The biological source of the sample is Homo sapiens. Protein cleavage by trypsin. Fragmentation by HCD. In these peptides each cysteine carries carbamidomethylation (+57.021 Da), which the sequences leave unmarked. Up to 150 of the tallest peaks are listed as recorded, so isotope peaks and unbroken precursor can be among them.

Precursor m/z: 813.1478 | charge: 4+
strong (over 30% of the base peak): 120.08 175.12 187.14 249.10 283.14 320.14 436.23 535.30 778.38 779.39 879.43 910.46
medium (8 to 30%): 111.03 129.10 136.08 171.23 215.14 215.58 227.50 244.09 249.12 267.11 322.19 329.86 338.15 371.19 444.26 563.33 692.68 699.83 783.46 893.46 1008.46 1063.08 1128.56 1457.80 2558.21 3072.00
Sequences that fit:
* EHALTSGTIKAMLSGPGQFAENETNEVNFR picked at isotope +1, probability 90%
Monoisotopic mass: 3247.5568 Da; Matched intensity: 66%; Protein match: Elongin-C (ELOC, Q15369); Position in protein: 34-63; Species: Homo sapiens
Labelled peaks:
879.43	y7
187.14	LT-CO internal
436.23	y3
249.10	b2-H2O
120.08	immonium F
535.30	y4
910.46	b9
175.12	y1
283.14	PGQ internal
778.38	y6
320.14	b3-H2O
779.39	y6 13C
322.19	y2
267.11	b2
215.14	LT internal
338.15	b3
444.26	IKAM internal
244.09	EN internal